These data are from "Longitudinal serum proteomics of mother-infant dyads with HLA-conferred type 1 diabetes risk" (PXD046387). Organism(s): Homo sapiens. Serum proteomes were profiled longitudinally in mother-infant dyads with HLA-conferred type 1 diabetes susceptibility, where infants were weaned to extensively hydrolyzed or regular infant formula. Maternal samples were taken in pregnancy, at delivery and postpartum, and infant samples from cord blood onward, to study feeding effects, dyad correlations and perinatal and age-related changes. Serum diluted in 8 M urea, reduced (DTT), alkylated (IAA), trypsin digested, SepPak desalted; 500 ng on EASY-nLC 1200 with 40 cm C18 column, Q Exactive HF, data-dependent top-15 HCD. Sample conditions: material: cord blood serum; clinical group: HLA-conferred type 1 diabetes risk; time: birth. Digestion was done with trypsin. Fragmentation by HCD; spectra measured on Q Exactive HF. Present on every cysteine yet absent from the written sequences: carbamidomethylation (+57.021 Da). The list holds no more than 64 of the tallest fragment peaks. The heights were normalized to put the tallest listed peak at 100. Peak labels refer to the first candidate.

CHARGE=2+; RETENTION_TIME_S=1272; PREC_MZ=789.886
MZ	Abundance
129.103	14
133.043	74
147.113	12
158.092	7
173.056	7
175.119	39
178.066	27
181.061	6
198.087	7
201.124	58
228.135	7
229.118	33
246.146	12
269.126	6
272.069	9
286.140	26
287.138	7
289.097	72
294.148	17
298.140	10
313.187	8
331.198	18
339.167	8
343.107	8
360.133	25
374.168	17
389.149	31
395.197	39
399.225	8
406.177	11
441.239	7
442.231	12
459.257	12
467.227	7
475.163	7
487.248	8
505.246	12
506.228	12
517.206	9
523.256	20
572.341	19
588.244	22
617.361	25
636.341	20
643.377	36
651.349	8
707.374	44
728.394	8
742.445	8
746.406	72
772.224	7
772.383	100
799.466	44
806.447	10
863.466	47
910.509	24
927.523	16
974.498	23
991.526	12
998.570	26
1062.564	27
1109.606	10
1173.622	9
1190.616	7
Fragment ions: {"y1-H2O": 129.103, "immonium C(cam)": 133.043, "y1": 147.113, "a2": 201.124, "GVA internal": 228.135, "b2": 229.118, "y2": 294.148, "ALQ internal": 313.187, "y3-CH4SO": 331.198, "CQA internal": 360.133, "b3": 389.149, "y3": 395.197, "y4-CH4SO": 459.257, "y4-H2O": 505.246, "y4-NH3": 506.228, "b4": 517.206, "y4": 523.256, "y5-CH4SO": 572.341, "b5": 588.244, "y5": 636.341, "y6-CH4SO": 643.377, "y6": 707.374, "y7-CH4SO": 742.445, "y8-CH4SO": 799.466, "y7": 806.447, "y8": 863.466, "y9-CH4SO": 927.523, "y9-NH3": 974.498, "y9": 991.526, "y10-CH4SO": 998.570, "y10": 1062.564, "y11": 1190.616}
Candidate: DLCQAQGVALQTM(+15.99)K [99%]
Chemical formula: C64H111N19O23S2
Theoretical neutral mass: 1577.7542 Da
Explained intensity: 56%
Cleavages seen: 12 of 13
Source protein: Alpha-fetoprotein (AFP, P02771)
Taxon: Homo sapiens
Order not fixed by the main ion series: D1-L2